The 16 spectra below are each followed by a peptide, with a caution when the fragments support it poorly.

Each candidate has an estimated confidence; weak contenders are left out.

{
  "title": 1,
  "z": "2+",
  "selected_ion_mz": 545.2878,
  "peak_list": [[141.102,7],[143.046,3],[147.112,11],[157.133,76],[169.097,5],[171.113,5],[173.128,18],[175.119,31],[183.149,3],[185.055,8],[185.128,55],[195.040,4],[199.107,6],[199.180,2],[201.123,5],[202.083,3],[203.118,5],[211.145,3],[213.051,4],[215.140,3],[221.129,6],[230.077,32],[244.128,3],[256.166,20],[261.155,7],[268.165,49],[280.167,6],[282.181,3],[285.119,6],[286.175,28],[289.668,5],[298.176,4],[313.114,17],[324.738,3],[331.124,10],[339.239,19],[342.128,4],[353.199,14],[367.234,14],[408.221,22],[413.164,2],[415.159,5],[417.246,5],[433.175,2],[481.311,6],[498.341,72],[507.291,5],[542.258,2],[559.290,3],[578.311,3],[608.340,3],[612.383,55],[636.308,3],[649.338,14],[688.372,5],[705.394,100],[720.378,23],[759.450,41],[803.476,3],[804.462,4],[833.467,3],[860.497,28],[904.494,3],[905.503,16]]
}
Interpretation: DNTFNPLIR, 99%
PTMs: none
From protein: Probable histone-binding protein lin-53 (lin-53, P90916)
Location: 159-167
Observed mass: 1088.561 Da
Annotation: 175.119 = y1 | 202.083 = a2 | 213.051 = b2-NH3 | 230.077 = b2 | 313.114 = b3-H2O | 331.124 = b3 | 481.311 = y4-NH3 | 498.341 = y4 | 612.383 = y5 | 759.450 = y6 | 860.497 = y7

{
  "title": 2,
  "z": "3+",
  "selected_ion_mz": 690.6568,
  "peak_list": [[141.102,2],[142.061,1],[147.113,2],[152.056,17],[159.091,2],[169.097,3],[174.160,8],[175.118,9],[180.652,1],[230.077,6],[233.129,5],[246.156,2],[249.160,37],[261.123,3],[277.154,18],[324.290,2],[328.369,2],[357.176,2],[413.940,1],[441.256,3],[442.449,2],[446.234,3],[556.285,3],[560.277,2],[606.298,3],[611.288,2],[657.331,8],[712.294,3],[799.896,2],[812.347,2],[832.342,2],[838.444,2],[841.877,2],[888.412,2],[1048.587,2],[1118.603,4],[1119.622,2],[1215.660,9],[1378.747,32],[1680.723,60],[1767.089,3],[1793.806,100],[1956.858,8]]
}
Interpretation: LYLGSLSDRNDDDNMSVR, 90%
PTMs: none
From protein: Cohesin subunit scc-3 (scc-3, Q19555)
Location: 1045-1062
Observed mass: 2068.949 Da
Annotation: 175.118 = y1 | 230.077 = ND internal | 249.160 = a2 | 277.154 = b2 | 606.298 = y5 | 712.294 = y12++ | 812.347 = y14++ | 832.342 = y15-NH3++ | 888.412 = y16-H2O++ | 1680.723 = y15 | 1793.806 = y16 | 1956.858 = y17

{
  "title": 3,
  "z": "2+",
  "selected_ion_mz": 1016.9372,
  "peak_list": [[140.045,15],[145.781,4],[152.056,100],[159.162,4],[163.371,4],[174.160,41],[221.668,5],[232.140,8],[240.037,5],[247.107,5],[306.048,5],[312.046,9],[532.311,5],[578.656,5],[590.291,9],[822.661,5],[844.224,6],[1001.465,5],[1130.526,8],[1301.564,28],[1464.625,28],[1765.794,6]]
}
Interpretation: AGYNYYGNETFYSGVDGR, 90%
PTMs: none
From protein: DNA-directed RNA polymerase I subunit RPA2 homolog (rpoa-2, Q27493)
Location: 943-960
Observed mass: 2031.860 Da
Annotation: 232.140 = y2 | 590.291 = y6 | 1001.465 = y9 | 1130.526 = y10 | 1301.564 = y12 | 1464.625 = y13

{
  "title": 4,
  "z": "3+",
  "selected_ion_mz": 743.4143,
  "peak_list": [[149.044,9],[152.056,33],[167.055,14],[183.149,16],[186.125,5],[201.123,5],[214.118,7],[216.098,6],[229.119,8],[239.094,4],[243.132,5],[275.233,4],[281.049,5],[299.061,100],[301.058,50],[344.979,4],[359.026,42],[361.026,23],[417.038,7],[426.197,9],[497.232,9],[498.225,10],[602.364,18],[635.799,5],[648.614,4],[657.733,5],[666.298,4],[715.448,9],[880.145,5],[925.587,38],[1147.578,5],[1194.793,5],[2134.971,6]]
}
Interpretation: NVLLNQYVEETPLISVIQR, 60%; something unlisted, 40%
Observed mass: 2227.221 Da
Annotation: 186.125 = a2 | 214.118 = b2 | 602.364 = y5 | 715.448 = y6 | 925.587 = y8

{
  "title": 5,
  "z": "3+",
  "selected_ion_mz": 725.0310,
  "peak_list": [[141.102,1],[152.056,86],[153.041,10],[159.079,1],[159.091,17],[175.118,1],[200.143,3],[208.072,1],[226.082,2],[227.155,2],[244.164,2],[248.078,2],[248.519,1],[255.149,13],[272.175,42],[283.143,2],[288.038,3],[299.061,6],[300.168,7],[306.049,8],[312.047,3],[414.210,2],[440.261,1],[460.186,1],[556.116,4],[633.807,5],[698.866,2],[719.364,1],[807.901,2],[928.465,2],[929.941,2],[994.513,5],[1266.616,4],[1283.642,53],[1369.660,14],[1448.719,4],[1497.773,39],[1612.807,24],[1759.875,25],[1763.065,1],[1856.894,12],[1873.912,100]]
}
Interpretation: WINFDTIPSSSSQNRPAPR, 99%
PTMs: none
From protein: Ubiquitin carboxyl-terminal hydrolase 36 (CELE_T22F3.2, H2L010)
Location: 15-33
Observed mass: 2172.071 Da
Annotation: 159.091 = W immonium | 175.118 = y1 | 255.149 = y2-NH3 | 272.175 = y2 | 300.168 = b2 | 414.210 = b3 | 440.261 = y4 | 633.807 = y12-NH3++ | 698.866 = y13++ | 719.364 = precursor-NH3+++ | 928.465 = y17-H2O++ | 994.513 = y9-H2O | 1266.616 = y12-NH3 | 1283.642 = y12 | 1497.773 = y14 | 1612.807 = y15 | 1759.875 = y16 | 1856.894 = y17-NH3 | 1873.912 = y17

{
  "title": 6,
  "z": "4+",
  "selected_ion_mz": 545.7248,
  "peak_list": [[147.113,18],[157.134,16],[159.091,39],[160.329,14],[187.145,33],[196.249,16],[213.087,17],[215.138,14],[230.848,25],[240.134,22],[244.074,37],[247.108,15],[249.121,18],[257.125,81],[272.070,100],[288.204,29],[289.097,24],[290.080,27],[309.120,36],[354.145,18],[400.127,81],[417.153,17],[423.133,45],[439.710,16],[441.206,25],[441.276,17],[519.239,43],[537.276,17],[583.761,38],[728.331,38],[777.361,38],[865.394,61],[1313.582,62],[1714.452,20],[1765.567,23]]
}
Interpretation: FDC[Carbamidomethyl]WEEFETAHNESNHK, 90%
PTMs: carbamidomethylation on C3
From protein: Chromodomain-helicase-DNA-binding protein 1 (chd-1, O17909)
Location: 589-605
Observed mass: 2178.870 Da
Annotation: 147.113 = y1 | 159.091 = W immonium | 423.133 = b3 | 519.239 = y9++ | 583.761 = y10++ | 728.331 = y6 | 865.394 = y7 | 1313.582 = y11

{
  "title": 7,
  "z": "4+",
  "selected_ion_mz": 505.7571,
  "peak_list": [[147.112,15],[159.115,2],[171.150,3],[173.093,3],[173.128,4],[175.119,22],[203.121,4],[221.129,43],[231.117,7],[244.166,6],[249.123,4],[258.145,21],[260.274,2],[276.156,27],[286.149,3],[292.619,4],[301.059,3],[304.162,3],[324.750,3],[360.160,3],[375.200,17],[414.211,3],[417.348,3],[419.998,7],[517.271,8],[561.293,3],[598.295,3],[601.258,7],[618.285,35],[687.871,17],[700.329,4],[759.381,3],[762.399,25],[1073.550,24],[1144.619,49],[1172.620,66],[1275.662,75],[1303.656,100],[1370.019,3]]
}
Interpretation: RVSEYQRPGVMVNEAER, 90%
PTMs: none
From protein: Ribonucleoside-diphosphate reductase small chain (rnr-2, P42170)
Location: 357-373
Observed mass: 2018.999 Da
Annotation: 175.119 = y1 | 203.121 = VM-CO internal | 231.117 = VM internal | 286.149 = y2-H2O | 304.162 = y2 | 375.200 = y3 | 601.258 = y5-NH3 | 618.285 = y5 | 700.329 = y6-NH3 | 1073.550 = b9 | 1144.619 = a10 | 1172.620 = b10 | 1275.662 = a11 | 1303.656 = b11

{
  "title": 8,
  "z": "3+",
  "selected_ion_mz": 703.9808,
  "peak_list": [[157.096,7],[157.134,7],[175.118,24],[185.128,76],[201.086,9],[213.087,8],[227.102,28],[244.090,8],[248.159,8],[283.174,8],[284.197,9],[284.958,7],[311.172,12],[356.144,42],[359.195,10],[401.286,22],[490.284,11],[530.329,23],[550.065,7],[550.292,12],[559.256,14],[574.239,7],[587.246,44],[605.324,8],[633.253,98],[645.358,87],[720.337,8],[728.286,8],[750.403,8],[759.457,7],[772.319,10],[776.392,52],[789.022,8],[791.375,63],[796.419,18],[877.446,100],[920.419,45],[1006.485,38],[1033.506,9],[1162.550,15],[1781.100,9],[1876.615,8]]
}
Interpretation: EASPEEFADGAETMDELLR, 90%
PTMs: none
From protein: Probable glutamine--tRNA ligase (qars-1, O62431)
Location: 214-232
Observed mass: 2108.921 Da
Annotation: 175.118 = y1 | 201.086 = b2 | 244.090 = ADG internal | 356.144 = PEE internal | 401.286 = y3 | 530.329 = y4 | 559.256 = y10-NH3++ | 645.358 = y5 | 772.319 = b7-H2O | 776.392 = y6 | 877.446 = y7 | 1006.485 = y8

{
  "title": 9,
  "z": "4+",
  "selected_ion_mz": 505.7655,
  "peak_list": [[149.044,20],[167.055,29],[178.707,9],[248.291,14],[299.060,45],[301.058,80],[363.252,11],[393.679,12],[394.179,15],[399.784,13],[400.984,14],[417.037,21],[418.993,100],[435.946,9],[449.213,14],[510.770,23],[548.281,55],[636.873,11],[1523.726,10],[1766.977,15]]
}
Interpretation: RYEVPNQIAGIHFSFNK, 60%; something unlisted, 40%
Observed mass: 2019.033 Da
Annotation: 449.213 = b3 | 510.770 = y9++ | 548.281 = b4

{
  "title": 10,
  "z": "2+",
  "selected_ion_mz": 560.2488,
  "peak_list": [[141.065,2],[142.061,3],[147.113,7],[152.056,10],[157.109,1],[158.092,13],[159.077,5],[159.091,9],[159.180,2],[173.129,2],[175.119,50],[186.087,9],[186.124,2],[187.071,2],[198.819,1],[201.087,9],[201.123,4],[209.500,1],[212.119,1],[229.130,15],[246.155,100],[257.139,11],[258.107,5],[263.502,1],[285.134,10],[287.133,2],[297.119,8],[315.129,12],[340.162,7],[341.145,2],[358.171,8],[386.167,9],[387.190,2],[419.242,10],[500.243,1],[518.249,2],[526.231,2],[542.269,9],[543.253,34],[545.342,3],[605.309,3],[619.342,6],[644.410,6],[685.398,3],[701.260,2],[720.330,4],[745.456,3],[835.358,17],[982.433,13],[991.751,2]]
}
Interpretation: HFDDADLMR, 99%
PTMs: none
From protein: Ribosomal RNA processing protein 1 homolog (rrp-1, Q18674)
Location: 43-51
Observed mass: 1118.483 Da
Annotation: 157.109 = y1-H2O | 158.092 = y1-NH3 | 175.119 = y1 | 257.139 = a2 | 285.134 = b2 | 419.242 = y3 | 605.309 = y5 | 701.260 = b6 | 720.330 = y6 | 835.358 = y7 | 982.433 = y8

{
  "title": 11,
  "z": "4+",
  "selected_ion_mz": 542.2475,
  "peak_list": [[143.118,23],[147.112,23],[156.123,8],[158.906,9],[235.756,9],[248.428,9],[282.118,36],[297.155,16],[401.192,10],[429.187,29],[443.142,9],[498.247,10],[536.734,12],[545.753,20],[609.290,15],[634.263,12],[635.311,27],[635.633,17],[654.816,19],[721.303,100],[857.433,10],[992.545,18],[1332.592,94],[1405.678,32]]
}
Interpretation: KVDHHQQTDQDLSNDEEK, 90%
PTMs: none
From protein: DUF4806 domain-containing protein (C28C12.12, Q95QT5)
Location: 7-24
Observed mass: 2164.961 Da
Annotation: 147.112 = y1 | 536.734 = b9-NH3++ | 609.290 = b10++ | 634.263 = y5 | 721.303 = y6 | 1332.592 = b11

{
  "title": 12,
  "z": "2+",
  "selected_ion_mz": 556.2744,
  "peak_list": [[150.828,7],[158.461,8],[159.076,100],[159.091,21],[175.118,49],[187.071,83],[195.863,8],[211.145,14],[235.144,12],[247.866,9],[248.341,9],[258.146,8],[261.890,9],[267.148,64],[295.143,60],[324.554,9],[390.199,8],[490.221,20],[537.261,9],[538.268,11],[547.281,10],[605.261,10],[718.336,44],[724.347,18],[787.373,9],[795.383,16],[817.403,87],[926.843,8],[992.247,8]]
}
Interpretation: FFVLDEADR, 99%
PTMs: none
Observed mass: 1110.534 Da
Annotation: 159.076 = AD-CO internal | 175.118 = y1 | 187.071 = AD internal | 267.148 = a2 | 295.143 = b2 | 490.221 = y4 | 718.336 = y6 | 817.403 = y7

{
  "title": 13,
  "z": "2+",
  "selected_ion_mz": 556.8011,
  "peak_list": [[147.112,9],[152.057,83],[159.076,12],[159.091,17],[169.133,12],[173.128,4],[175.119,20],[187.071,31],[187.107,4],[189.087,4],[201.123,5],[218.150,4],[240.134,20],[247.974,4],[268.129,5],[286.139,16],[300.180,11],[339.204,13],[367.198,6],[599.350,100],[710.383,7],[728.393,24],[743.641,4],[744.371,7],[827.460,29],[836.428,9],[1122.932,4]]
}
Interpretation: EGVVEPEVVR, 99%
PTMs: none
From protein: Kinetochore null protein 2 (knl-2, O44548)
Location: 657-666
Observed mass: 1111.588 Da
Annotation: 159.076 = a2 | 175.119 = y1 | 187.071 = b2 | 268.129 = b3-H2O | 286.139 = b3 | 300.180 = y5++ | 367.198 = b4-H2O | 599.350 = y5 | 710.383 = y6-H2O | 728.393 = y6 | 827.460 = y7

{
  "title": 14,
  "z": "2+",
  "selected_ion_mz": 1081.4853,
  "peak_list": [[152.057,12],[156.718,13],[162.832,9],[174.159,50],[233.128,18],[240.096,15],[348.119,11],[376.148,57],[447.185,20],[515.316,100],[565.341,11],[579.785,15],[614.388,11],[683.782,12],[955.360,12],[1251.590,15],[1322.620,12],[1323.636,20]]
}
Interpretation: TEPYDAYADMEFDVPIGTK, 60%; something unlisted, 40%
Observed mass: 2160.956 Da
Annotation: 376.148 = PYD internal | 447.185 = PYDA internal | 515.316 = y5 | 614.388 = y6 | 1251.590 = y11 | 1322.620 = y12

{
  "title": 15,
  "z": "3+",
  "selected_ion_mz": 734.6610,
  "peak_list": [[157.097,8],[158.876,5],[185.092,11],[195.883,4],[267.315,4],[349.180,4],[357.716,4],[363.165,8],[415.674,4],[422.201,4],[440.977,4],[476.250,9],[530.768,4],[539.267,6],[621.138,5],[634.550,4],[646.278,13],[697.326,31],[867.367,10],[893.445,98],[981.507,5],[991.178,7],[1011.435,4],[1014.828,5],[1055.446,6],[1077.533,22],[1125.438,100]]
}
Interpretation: RGESSEYGSGDPSPVGQYSSR, 90%
PTMs: none
From protein: Uncharacterized protein (CELE_F54D5.5, Q5FC73)
Location: 206-226
Observed mass: 2200.961 Da
Annotation: 157.097 = VG internal | 185.092 = PS internal | 349.180 = y3 | 539.267 = y10++ | 646.278 = b6 | 697.326 = y6 | 893.445 = y8 | 1077.533 = y10 | 1125.438 = b11

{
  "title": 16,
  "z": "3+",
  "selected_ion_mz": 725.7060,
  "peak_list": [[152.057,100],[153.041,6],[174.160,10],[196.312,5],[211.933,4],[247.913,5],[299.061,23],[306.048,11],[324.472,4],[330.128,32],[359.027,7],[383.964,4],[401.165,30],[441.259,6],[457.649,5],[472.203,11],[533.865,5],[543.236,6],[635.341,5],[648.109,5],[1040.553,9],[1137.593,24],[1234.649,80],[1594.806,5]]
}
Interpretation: [Acetyl]-TDAAAATPTVPPPAASSANPAVR, 90%
PTMs: acetylation on the N-terminus
From protein: Staphylococcal nuclease domain-containing protein 1 (tsn-1, Q19328)
Location: 2-24
Observed mass: 2174.096 Da
Annotation: 330.128 = b3 | 401.165 = b4 | 472.203 = b5 | 543.236 = b6 | 1040.553 = y11 | 1137.593 = y12 | 1234.649 = y13

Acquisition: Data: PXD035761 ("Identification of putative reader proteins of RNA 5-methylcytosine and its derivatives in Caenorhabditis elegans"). Species: Caenorhabditis elegans. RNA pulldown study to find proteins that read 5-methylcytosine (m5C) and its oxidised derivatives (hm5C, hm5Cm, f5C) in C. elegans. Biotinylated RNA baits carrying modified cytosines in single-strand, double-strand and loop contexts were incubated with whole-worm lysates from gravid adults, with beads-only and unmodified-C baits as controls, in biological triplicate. For digestion, trypsin was used. The mass spectrometer was Q Exactive. Fragments with a clear isotope pattern were recalculated as singly charged ions.